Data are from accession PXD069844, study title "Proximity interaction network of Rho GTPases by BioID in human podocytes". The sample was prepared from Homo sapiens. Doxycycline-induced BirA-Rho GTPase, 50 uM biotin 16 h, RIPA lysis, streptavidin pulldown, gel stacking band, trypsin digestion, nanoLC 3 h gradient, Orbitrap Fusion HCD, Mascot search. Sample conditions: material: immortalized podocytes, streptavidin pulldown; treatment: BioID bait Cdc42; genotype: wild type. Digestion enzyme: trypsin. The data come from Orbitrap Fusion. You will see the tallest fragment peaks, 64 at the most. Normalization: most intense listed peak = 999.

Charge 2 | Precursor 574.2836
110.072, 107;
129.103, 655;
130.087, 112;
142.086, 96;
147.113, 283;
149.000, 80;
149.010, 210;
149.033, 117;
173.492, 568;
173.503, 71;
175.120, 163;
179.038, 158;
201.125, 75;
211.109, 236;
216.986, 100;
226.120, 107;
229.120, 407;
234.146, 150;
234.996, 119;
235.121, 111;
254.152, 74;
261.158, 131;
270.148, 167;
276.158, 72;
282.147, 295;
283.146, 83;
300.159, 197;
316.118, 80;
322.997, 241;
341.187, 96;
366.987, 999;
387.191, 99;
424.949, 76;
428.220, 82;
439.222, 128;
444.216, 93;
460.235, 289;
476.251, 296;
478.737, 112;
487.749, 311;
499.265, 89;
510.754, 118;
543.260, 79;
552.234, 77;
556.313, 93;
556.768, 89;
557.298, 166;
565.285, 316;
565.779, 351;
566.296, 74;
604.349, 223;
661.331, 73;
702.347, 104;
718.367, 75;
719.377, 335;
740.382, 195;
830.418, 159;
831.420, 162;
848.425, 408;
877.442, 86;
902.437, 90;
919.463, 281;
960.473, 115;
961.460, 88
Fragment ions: 147.11 [y1], 261.16 [y2], 476.25 [y5], 604.35 [y6], 719.38 [y7], 848.43 [y8], 919.46 [y9], 460.24 [y9++], 510.75 [y10++], 229.12 [b2], 300.16 [b3], 444.22 [b9++], 129.10 [y1-H2O], 130.09 [y1-NH3], 702.35 [y7-NH3], 830.42 [y8-H2O], 902.44 [y9-NH3], 211.11 [b2-H2O], 282.15 [b3-H2O], 201.13 [a2], 565.29 [parent-H2O++], 565.78 [parent-NH3++], 316.12 [int(AED)], 831.42 [y8-H2O iso1]
Candidate: [Formyl]-VTAEDKGTGNK 80%